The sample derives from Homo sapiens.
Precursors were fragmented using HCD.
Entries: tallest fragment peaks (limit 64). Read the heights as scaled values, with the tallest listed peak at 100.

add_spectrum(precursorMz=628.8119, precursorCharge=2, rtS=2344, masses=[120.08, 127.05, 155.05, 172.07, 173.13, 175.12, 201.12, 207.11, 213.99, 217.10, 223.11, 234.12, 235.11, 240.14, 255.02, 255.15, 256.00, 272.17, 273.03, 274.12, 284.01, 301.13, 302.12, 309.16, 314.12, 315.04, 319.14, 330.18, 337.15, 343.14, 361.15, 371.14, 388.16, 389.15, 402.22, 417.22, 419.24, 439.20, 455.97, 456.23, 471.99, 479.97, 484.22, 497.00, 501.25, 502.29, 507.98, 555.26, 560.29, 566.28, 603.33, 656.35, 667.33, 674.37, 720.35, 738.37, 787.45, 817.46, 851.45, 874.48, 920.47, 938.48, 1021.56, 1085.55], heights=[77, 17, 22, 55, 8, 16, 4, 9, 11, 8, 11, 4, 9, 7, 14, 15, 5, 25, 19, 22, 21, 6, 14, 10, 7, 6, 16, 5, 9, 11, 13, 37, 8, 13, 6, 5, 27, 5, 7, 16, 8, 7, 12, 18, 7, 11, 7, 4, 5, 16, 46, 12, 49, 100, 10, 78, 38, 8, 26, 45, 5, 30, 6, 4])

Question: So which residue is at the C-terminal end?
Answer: R, arginine.

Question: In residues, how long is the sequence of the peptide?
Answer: Peptide length = 11 residues.

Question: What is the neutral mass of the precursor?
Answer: The m/z less the proton mass (1.00728), all multiplied by 2, is 1255.609 Da.

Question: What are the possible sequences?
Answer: GNFSLATM[Oxidation]FPR
Est. probability: 0.99

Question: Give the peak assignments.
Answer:
* 674.37 = y(6)-CH4SO
* 738.37 = y(6)
* 120.08 = imm F
* 172.07 = b(2)
* 667.33 = y(5)
* 603.33 = y(5)-CH4SO
* 874.48 = y(8)-CH4SO
* 787.45 = y(7)-CH4SO
* 938.48 = y(8)
* 419.24 = y(3)
* 851.45 = y(7)
* 272.17 = y(2)
* 155.05 = b(2)-NH3
* 566.28 = y(4)
* 175.12 = y(1)
* 319.14 = b(3)
* 255.15 = y(2)-NH3
* 302.12 = b(3)-NH3
* 389.15 = b(4)-NH3
* 720.35 = y(6)-H2O
* 207.11 = int. FS-CO
* 235.11 = int. FS
* 173.13 = int. SL-CO
* 388.16 = b(4)-H2O
* 217.10 = int. FS-H2O
* 501.25 = b(5)-H2O
* 301.13 = b(3)-H2O
* 1021.56 = y(9)-CH4SO
* 402.22 = y(3)-NH3
* 417.22 = y(7)-H2O 2+
* 920.47 = y(8)-H2O
* 201.12 = int. SL
* 1085.55 = y(9)

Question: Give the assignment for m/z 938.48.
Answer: That peak, m/z 938.48, is y(8): the last 8 residues (SLATMFPR), charge 1+.

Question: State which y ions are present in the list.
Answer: y1, y2, y3, y4, y5, y6, y7, y8 and y9.

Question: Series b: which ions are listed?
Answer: b2 and b3.

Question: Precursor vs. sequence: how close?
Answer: By calculation the m/z is 628.8082, which means an error of +5.8 ppm.